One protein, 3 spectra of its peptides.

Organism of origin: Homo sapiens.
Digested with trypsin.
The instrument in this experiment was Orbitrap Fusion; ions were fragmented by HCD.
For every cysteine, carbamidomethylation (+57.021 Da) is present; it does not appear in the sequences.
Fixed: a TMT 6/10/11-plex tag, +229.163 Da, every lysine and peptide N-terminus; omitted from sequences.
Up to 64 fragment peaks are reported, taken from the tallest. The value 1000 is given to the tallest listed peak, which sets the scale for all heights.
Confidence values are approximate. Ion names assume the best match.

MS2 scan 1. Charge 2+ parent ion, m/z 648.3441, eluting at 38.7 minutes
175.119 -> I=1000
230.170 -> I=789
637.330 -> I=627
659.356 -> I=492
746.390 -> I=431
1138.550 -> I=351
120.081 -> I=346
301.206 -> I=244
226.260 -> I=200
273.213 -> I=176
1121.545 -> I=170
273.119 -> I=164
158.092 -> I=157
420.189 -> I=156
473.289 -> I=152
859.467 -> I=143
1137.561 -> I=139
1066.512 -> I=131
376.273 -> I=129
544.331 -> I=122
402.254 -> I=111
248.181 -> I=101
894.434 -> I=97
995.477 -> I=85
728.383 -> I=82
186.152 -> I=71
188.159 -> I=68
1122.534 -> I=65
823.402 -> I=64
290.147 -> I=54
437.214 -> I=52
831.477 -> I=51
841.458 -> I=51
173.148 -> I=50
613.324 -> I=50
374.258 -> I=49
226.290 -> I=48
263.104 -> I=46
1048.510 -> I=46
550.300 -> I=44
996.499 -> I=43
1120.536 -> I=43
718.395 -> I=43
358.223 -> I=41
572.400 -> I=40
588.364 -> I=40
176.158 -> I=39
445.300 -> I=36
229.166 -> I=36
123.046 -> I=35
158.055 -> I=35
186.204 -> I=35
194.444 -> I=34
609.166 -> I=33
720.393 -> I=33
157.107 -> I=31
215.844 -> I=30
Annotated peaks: 175.119 [y(1)+] | 230.170 [cleaved tag] | 637.330 [y(5)+] | 659.356 [b(5)+] | 746.390 [b(6)+] | 120.081 [imm. F] | 301.206 [b(1)+] | 273.213 [a(1)+] | 273.119 [y(2)-NH3+] | 158.092 [y(1)-NH3+] | 420.189 [y(3)-NH3+] | 473.289 [b(3)+] | 859.467 [b(7)+] | 544.331 [b(4)+] | 402.254 [b(2)+] | 894.434 [y(8)+] | 995.477 [y(9)+] | 728.383 [b(6)-H2O+] | 823.402 [y(7)+] | 290.147 [y(2)+] | 437.214 [y(3)+] | 831.477 [a(7)+] | 841.458 [b(7)-H2O+] | 374.258 [a(2)+] | 263.104 [internal-FD] | 550.300 [y(4)+] | 718.395 [a(6)+] | 445.300 [a(3)+] | 157.107 [y(1)-H2O+]
Proposed sequence: ATAADSLFDR
Probability correct: 99%
Close rivals: n/a

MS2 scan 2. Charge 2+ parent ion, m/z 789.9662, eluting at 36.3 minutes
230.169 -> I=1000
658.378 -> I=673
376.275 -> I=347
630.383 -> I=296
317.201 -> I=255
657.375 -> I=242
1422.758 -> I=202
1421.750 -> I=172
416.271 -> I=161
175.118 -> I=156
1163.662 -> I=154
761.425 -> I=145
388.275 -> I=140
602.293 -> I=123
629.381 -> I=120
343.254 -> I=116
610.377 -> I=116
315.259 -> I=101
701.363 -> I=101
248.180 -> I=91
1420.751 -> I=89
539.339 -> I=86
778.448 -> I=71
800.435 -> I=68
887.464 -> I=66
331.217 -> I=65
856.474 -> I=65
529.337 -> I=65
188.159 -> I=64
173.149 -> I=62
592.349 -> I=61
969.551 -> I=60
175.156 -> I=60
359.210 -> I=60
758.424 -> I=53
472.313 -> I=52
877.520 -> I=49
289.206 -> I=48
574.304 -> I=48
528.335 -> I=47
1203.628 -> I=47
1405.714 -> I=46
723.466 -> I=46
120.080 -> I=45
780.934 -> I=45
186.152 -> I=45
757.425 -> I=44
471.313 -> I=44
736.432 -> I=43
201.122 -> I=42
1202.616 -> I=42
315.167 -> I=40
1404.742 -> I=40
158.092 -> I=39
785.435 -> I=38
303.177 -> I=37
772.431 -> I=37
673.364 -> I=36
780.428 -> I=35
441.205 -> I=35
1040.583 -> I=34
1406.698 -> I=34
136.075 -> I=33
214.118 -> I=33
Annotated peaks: 230.169 [cleaved tag] | 376.275 [y(1)+] | 317.201 [b(1)+] | 416.271 [b(2)+] | 1163.662 [y(9)+] | 388.275 [a(2)+] | 610.377 [y(3)+] | 539.339 [y(2)+] | 856.474 [b(7)+] | 969.551 [b(8)+] | 289.206 [a(1)+] | 723.466 [y(4)+] | 785.435 [b(6)+] | 1040.583 [b(9)+] | 136.075 [imm. Y]
Proposed sequence: SVPASNAIAYK
Probability correct: 99%
Close rivals: n/a

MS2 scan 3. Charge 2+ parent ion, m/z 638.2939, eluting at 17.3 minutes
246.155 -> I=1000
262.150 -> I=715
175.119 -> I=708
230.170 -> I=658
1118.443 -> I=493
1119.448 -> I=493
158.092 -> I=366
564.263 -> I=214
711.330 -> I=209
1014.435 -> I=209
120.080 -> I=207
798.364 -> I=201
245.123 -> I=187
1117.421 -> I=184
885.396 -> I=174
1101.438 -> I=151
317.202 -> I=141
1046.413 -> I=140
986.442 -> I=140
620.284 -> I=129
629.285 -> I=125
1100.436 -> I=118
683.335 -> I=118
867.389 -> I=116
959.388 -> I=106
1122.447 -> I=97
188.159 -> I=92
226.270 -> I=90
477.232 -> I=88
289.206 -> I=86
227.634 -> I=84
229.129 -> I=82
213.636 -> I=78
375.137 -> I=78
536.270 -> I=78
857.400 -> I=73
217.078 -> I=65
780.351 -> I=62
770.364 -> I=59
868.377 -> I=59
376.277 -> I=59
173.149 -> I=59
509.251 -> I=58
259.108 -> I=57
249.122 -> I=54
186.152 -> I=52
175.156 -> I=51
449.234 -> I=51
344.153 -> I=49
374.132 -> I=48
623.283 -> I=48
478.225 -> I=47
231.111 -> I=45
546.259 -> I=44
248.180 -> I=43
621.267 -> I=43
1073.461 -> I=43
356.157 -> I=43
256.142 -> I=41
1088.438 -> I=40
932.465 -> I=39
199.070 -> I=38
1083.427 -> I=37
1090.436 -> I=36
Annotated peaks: 262.150 [y(2)+] | 175.119 [y(1)+] | 230.170 [cleaved tag] | 158.092 [y(1)-NH3+] | 564.263 [b(3)+] | 711.330 [b(4)+] | 1014.435 [b(7)+] | 120.080 [imm. F] | 798.364 [b(5)+] | 245.123 [y(2)-NH3+] | 885.396 [b(6)+] | 317.202 [b(1)+] | 986.442 [a(7)+] | 629.285 [p-H2O++] | 683.335 [a(4)+] | 867.389 [b(6)-H2O+] | 959.388 [y(8)+] | 477.232 [b(2)+] | 289.206 [a(1)+] | 536.270 [a(3)+] | 857.400 [a(6)+] | 780.351 [b(5)-H2O+] | 770.364 [a(5)+] | 449.234 [a(2)+] | 478.225 [y(4)+]
Proposed sequence: SCSFSSESR
Probability correct: 99%
Close rivals: n/a

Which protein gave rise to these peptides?
DENN domain-containing protein 4C (DENND4C, Q5VZ89).